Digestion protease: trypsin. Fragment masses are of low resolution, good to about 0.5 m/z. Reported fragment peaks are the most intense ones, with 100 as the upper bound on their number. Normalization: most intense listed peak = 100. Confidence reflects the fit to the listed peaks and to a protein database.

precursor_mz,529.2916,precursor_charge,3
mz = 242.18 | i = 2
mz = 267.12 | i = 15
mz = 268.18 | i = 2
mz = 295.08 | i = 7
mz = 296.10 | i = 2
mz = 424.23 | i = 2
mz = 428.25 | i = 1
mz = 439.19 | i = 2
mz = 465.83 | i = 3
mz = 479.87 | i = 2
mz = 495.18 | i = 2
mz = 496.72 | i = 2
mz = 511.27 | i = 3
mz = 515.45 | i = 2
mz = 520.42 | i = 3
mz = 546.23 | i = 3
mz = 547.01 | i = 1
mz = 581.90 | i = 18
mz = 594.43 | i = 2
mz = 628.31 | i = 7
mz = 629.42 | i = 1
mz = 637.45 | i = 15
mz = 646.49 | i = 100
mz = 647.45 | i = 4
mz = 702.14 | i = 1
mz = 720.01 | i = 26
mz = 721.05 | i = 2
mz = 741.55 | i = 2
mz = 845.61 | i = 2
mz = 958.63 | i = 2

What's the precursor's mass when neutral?
1584.853 Da, from (m/z − 1.00728) × 3.

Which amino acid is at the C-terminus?
K, that is, lysine.

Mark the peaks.
ion	m/z
y5	628.31
y6 +L	741.55
y8^2+ +DK[Label:13C(6)15N(2)]	496.72
y9^2+ +V	546.23
y10^2+ +A	581.90
y11^2+ +E	646.49
y12^2+ +F	720.01
b2 +FF	295.08
b4 +EA	495.18
b8	958.63
b8^2+	479.87
y4-18	511.27
y11-18^2+	637.45
b9-18^2+	520.42
a2	267.12
y5 iso1	629.42

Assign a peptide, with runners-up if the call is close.
FFEAVDK[Label:13C(6)15N(2)]LVTWSK[Label:13C(6)15N(2)] (confidence 0.99)

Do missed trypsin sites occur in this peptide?
None were missed.

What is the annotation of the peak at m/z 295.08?
For m/z 295.08, the assignment is b2: the first 2 residues (FF), charge 1+.